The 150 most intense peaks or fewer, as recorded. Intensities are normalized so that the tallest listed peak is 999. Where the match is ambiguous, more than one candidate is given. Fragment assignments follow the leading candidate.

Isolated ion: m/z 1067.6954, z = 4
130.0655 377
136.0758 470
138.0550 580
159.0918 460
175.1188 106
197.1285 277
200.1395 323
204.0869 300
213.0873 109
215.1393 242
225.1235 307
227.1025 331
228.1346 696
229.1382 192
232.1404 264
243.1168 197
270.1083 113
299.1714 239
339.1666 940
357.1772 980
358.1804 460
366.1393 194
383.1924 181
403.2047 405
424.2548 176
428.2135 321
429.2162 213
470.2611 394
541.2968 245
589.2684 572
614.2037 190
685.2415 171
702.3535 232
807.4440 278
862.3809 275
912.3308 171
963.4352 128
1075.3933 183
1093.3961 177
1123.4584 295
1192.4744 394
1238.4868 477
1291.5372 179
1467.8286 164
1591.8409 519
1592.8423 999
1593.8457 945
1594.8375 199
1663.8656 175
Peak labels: y1 175.12, y2 232.14, y4 403.20, y6 589.27, y7 702.35, y8 862.38, y9 963.44, y10 1123.46, y11 1238.49, b5 614.20, b6 685.24, b10 1093.40, b11 1192.47, b12 1291.54, b9-H2O 912.33, b10-H2O 1075.39, internal-LGEG 357.18, immonium Y 136.08, immonium W 159.09, internal-LGEG iso1 358.18
Ranking:
1. C(pyrocam)FDHAAGTSYVVGETWEKPYQGWMM(ox)VDC(cam)TC(cam)LGEGNGR | outside chance, 15%
2. C(pyrocam)FDHAAGTSYVVGETWEKPYQGWM(ox)MVDC(cam)TC(cam)LGEGNGR | outside chance, 15%

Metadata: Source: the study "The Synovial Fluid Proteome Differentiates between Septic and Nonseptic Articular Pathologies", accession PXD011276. This sample is of Equus caballus origin. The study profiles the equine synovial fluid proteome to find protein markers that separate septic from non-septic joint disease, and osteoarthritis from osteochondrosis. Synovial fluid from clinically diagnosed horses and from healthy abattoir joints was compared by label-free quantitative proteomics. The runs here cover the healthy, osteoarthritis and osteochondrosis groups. Synovial fluid treated with hyaluronidase, low-abundance proteins enriched with ProteoMiner beads, on-bead trypsin digestion with RapiGest; nano-LC C18 2 h gradient, Q Exactive HF positive DDA top12 HCD; Progenesis QI label-free quantification. Sample conditions: material: synovial fluid; health: osteoarthritis; extract: ProteoMiner low-abundance protein enrichment, on-bead tryptic digest. Enzyme used for proteolysis: trypsin.